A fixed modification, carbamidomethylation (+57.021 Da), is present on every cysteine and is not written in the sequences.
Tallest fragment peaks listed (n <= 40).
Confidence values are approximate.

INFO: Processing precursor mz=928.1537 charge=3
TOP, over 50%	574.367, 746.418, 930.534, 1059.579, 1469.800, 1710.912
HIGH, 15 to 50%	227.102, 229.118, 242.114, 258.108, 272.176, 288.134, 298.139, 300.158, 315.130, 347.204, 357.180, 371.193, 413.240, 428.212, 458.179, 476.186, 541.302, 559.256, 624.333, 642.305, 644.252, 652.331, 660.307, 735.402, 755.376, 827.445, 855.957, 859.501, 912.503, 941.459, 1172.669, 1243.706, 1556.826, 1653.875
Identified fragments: y3+ (347.204), y5+ (574.367), y7+ (746.418), y8+ (859.501), y9+ (930.534), y10+ (1059.579), y11+ (1172.669), y12+ (1243.706), y14+ (1469.800), y14++ (735.402), y15+ (1556.826), y16+ (1653.875), y16++ (827.445), y17+ (1710.912), y17++ (855.957), y18++ (912.503), b4+ (413.240), b6+ (541.302), b8-H2O+ (755.376), b9-H2O+ (941.459), int. PE (227.102), int. ID (229.118), int. GPS (242.114), int. TW (288.134), int. PEA (298.139), int. IDA (300.158), int. IDAG (357.180), int. EALG (371.193)
Call: AIIDAGMTWIGPSPEAIEALGDKVTAR
Estimated probability: 99%
Mods: none
Elemental formula: C123H200N32O39S
Matched intensity: 82%
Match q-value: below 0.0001
Observed mass: 2781.439 Da

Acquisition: Organism: Microbacterium sp. Sample details: strain: HG3. The digesting enzyme was trypsin. Instrument | Q Exactive HF.